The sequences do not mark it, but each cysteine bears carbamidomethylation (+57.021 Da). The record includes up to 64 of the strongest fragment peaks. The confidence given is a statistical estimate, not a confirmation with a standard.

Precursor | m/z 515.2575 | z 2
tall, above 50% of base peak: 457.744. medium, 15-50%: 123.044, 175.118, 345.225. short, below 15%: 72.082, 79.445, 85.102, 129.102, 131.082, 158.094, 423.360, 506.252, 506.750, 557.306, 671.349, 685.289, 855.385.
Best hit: DSRNPDVAR
Est. probability: 99%
Not ruled out: none in contention
Elemental formula: C40H68N16O16; Theoretical neutral mass: 1028.4999 Da; Mass error: +0.5 ppm; Share of listed intensity explained: 87%; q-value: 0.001; Protein's organism: Pseudomonas aeruginosa; Precursor neutral mass: 1028.500 Da
Explained peaks: {"imm. V": 72.082, "y_1-17": 158.094, "y_1": 175.118, "y_3": 345.225, "y_8^2": 457.744, "precursor-18^2": 506.252, "precursor-17^2": 506.750, "y_5": 557.306, "y_6": 671.349, "b_6": 685.289, "b_8": 855.385}

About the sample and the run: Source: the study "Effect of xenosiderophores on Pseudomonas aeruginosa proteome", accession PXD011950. Source species: Pseudomonas aeruginosa PAO1. Recorded for this sample: strain: PAO1; material: cell lysate; medium: iron-starvation medium. Proteolysis: trypsin. Acquired on Q Exactive.